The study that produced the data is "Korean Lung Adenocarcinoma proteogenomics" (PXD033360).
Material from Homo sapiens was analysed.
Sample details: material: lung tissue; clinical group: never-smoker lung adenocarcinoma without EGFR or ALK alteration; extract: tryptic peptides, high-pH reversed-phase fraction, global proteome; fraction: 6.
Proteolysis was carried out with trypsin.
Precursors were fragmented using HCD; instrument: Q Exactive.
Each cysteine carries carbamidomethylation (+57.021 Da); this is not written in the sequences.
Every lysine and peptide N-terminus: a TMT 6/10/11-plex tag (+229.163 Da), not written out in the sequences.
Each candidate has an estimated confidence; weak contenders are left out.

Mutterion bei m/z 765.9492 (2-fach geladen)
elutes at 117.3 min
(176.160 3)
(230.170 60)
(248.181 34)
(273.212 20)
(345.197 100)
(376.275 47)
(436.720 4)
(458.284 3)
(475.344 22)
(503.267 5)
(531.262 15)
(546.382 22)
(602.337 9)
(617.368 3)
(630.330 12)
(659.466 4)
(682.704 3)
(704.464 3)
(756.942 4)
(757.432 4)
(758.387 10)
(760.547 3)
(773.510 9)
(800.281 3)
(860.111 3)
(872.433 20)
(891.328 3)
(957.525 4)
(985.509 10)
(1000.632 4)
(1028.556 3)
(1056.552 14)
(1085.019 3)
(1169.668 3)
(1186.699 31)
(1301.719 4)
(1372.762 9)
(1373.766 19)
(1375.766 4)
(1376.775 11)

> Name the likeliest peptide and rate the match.
N[Deamidated]GEVQNLAVK (99%)

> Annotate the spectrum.
376.275 → y1
475.344 → y2
546.382 → y3
659.466 → y4
773.510 → y5
1000.632 → y7
1186.699 → y9
345.197 → b1
531.262 → b3
630.330 → b4
758.387 → b5
872.433 → b6
985.509 → b7
1056.552 → b8
1169.668 → y9-NH3
503.267 → a3
602.337 → a4
957.525 → a7
1028.556 → a8
756.942 → parent-H2O^2
757.432 → parent-NH3^2
230.170 → intact tag

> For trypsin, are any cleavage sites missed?
None were missed.

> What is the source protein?
Cullin-associated NEDD8-dissociated protein 2 (CAND2, O75155), residues 61 to 70 (other genes whose proteins hold it: 1).

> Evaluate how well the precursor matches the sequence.
Calculated m/z: 765.9482; error: +1.3 ppm.